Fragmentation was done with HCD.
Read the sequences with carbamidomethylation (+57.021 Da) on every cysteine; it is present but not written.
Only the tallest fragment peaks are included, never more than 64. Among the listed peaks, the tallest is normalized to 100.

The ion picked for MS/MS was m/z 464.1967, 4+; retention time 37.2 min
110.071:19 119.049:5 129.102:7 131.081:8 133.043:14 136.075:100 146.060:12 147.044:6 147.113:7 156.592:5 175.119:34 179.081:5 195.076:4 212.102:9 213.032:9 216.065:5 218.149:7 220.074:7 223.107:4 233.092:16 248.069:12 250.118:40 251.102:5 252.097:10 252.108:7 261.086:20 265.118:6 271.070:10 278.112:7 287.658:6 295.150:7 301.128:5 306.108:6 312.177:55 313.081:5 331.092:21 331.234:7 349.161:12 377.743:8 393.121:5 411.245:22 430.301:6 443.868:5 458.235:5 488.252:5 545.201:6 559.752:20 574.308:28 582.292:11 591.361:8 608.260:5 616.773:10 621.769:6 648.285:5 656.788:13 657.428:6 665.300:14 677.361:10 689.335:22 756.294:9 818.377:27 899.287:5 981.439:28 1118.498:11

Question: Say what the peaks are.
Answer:
mz,ion
136.075,immonium Y
312.177,y2
250.118,a2
175.119,y1
574.308,y4
981.439,y7
818.377,y6
689.335,y5
411.245,y3
261.086,b2-NH3
559.752,y8^2
110.071,immonium H
233.092,internal YS-H2O
133.043,immonium C(cam)
665.300,y10^2
656.788,y10-NH3^2
248.069,internal SC
349.161,internal PNH
1118.498,y8
616.773,y9^2
756.294,internal PNHYED
212.102,internal PN
295.150,y2-NH3
278.112,b2
220.074,internal SC-CO
252.108,internal NH
287.658,y4^2
545.201,internal HYED
156.592,y2^2
443.868,y10^3
301.128,internal HY
251.102,internal YS
608.260,y9-NH3^2
223.107,internal YS-CO

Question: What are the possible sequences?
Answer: NYSCPNHYEDYVHR
Confidence: 99%